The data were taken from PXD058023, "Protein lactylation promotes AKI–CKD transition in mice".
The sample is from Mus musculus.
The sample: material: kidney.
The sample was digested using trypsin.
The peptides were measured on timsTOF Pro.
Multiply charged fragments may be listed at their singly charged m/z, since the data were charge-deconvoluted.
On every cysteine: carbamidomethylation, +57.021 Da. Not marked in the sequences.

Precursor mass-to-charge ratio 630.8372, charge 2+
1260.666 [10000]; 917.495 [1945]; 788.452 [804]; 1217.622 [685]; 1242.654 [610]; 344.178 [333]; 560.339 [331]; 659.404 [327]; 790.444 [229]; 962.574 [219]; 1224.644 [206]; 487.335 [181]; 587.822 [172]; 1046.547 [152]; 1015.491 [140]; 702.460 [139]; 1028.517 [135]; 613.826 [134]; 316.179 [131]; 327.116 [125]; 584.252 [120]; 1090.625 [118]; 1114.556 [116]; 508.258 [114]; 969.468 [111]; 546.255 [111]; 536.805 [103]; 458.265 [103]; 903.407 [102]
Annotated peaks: 560.339 = y(5)+, 659.404 = y(6)+, 788.452 = y(7)+, 917.495 = y(8)+, 1046.547 = y(9)+, 344.178 = b(2)+, 1015.491 = b(8)+, 508.258 = b(8)++, 1114.556 = b(9)+, 1028.517 = y(9)-H2O+, 584.252 = b(4)-H2O+, 1260.666 = parent+
Assignment: K(hib)EEEVSNLVK
Assignment confidence: highly likely, 90%
Modifications: hydroxyisobutyrylation on K1
Elemental formula: C54H93N13O21
Bond coverage: 7 of 9
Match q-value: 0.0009
Organism: Mus musculus
Order taken from the database: S6-L8